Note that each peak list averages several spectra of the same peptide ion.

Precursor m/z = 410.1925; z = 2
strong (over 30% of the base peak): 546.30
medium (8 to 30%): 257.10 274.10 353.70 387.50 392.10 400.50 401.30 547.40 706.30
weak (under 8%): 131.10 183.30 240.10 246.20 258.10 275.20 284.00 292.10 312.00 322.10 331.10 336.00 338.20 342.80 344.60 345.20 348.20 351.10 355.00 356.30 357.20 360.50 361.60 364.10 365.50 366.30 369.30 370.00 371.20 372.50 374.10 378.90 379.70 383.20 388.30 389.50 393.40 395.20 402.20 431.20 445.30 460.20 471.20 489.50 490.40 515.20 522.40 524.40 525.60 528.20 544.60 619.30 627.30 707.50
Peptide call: IC[Carbamidomethyl]GENAR, confident
PTMs: carbamidomethylation on C2
Formula: C31H54N12O12S
Explained intensity: 53%
Source protein: Glycerol-3-phosphate dehydrogenase [NAD(+)] 1 (gpd1, P21696)
Residues: 40-46
Taxon: Schizosaccharomyces pombe
Order taken from the database: N5-R7
Annotated peaks: 546.30 -> y5, 706.30 -> y6, 353.70 -> y6^2, 274.10 -> b2, 331.10 -> b3, 460.20 -> b4, 471.20 -> y4-18, 257.10 -> b2-17, 401.30 -> prec-18^2, 547.40 -> y5+i

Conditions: The analysed material came from Schizosaccharomyces pombe. Fragmented using CID. Fragment m/z values are accurate only to about 0.5.